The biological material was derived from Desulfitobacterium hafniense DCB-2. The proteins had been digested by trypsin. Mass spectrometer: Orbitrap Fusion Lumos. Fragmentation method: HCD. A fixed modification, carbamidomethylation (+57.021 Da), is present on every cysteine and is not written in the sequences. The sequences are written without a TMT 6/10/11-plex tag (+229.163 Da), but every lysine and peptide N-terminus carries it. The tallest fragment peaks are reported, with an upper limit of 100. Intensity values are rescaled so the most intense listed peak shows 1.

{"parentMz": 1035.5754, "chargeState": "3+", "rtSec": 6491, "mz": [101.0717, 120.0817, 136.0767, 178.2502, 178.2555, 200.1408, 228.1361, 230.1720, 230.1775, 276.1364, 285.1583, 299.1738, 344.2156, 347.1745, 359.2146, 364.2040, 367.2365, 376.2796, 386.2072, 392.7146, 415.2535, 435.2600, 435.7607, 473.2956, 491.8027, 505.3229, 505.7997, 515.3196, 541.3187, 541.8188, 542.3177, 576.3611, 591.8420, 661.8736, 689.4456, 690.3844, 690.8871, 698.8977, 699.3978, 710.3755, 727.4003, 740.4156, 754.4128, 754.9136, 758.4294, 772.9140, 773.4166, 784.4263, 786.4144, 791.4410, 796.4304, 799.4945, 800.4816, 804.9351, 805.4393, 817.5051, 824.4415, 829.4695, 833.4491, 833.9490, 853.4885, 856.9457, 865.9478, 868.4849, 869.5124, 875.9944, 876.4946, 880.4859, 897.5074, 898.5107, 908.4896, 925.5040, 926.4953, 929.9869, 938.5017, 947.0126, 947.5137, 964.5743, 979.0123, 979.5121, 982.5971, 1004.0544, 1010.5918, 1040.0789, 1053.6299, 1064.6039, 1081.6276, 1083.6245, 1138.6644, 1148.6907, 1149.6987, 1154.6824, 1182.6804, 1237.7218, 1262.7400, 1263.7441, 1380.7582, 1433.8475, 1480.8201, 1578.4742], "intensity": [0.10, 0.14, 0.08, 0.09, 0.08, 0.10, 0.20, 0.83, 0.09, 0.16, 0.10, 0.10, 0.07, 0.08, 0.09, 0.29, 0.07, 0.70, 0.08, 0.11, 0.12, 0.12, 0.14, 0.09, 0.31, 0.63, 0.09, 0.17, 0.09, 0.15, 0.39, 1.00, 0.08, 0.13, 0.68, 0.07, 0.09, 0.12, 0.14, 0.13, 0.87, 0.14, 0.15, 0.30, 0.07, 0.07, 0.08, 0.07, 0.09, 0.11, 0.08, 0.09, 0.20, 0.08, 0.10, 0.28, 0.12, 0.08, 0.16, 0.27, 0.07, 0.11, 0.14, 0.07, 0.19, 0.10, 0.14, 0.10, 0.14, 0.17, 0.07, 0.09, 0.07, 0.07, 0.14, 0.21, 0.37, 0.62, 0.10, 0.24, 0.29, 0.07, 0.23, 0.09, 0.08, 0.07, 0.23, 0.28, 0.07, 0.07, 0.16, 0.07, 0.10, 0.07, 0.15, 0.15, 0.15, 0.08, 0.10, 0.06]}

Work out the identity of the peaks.
y1 +K = 376.28; y2 +E = 505.32; y3 +A = 576.36; y4 +L = 689.45; y5 +Q = 817.51; y6 +F = 964.57; y8 +LA = 1148.69; y9 +N = 1262.74; b1 +E = 359.21; b2 +R = 515.32; b4 +PD = 727.40; b4++ = 364.20; b5 +G = 784.43; b5++ = 392.71; b6 +I = 897.51; b7 +I = 1010.59; b7++ = 505.80; b8 +A = 1081.63; b8++ = 541.32; b9 +T = 1182.68; b9++ = 591.84; b13++ = 786.41; b17++ = 979.01; y5-H2O = 799.49; y5-NH3 = 800.48; b4-NH3 = 710.38; b6-NH3 = 880.49; b8-NH3 = 1064.60; a6 = 869.51; a7 = 982.60; a8 = 1053.63; a9 = 1154.68; int(LN-CO) = 200.14; int(LN) = 228.14; int(FQ) = 276.14; int(GLN) = 285.16; int(NLA) = 299.17; int(AFQ) = 347.17; int(TGLN) = 386.21; imm. Q = 101.07; imm. F = 120.08; tag ion = 230.17; y9 isotope = 1263.74

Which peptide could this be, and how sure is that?
ERPDGIIATM(ox)GGQTGLNLAFQLAEK
Confidence in the match: firm

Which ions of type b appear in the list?
b1, b2, b4, b5, b6, b7, b8, b9, b13 and b17.

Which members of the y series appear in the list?
y1, y2, y3, y4, y5, y6, y8 and y9.

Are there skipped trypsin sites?
No, none.

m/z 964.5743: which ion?
m/z 964.5743 = y6; the last 6 residues (FQLAEK), charge 1+.